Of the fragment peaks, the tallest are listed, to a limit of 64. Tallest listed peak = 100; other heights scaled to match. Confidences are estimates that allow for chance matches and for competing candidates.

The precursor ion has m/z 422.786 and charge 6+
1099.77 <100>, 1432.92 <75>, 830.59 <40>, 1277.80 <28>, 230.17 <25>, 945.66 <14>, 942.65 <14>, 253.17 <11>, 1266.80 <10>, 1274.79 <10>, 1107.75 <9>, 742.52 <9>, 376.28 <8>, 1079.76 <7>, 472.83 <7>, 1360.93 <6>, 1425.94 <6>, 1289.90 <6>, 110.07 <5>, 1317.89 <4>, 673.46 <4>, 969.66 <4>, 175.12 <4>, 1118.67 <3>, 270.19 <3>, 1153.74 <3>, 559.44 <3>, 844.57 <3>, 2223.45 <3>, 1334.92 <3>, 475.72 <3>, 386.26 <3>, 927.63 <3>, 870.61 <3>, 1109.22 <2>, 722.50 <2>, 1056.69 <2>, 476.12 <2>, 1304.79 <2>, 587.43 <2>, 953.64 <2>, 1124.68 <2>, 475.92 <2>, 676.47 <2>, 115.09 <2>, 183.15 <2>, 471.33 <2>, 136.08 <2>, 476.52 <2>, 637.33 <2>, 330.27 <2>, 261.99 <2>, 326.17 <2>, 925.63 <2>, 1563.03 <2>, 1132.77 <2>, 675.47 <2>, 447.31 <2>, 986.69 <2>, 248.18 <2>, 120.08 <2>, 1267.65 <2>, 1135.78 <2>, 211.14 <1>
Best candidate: (+229.16)-K(+229.16)YK(+229.16)PLDLRPK(+229.16)K(+229.16) - very strong
PTMs: a TMT 6/10/11-plex tag on the N-terminus, a TMT 6/10/11-plex tag on K1, a TMT 6/10/11-plex tag on K3, a TMT 6/10/11-plex tag on K10 and a TMT 6/10/11-plex tag on K11; Elemental formula: C105[13C]20H212N23[15N]5O25; Matched intensity: 61%; Bond coverage: 7 of 10; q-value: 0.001; Source protein: Large ribosomal subunit protein uL29 (RPL35, P42766); Residues: 77-87; Precursor neutral mass: 2530.672 Da
Peak annotations:
mz,ion
376.28,y(1) +K(+229.16)
830.59,y(3) +PK(+229.16)
986.69,y(4) +R
1099.77,y(5) +L
587.43,b(1) +(+229.16)-K(+229.16)
1107.75,b(3) +YK(+229.16)
1317.89,b(5) +PL
1432.92,b(6) +D
969.66,y(4)-NH3
559.44,a(1)
722.50,a(2)
1079.76,a(3)
1289.90,a(5)
844.57,precursor(3+)
183.15,internal PL-CO
211.14,internal PL
270.19,internal LR
326.17,internal PLD
136.08,imm(Y)
230.17,cleaved tag

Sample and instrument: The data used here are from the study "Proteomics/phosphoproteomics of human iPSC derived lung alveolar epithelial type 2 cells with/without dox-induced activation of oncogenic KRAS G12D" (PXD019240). Organism: Homo sapiens. The peptides result from digestion with trypsin. The instrument in this experiment was Q Exactive HF-X. Fragment m/z values are singly charged equivalents where a charge could be assigned, and as recorded otherwise.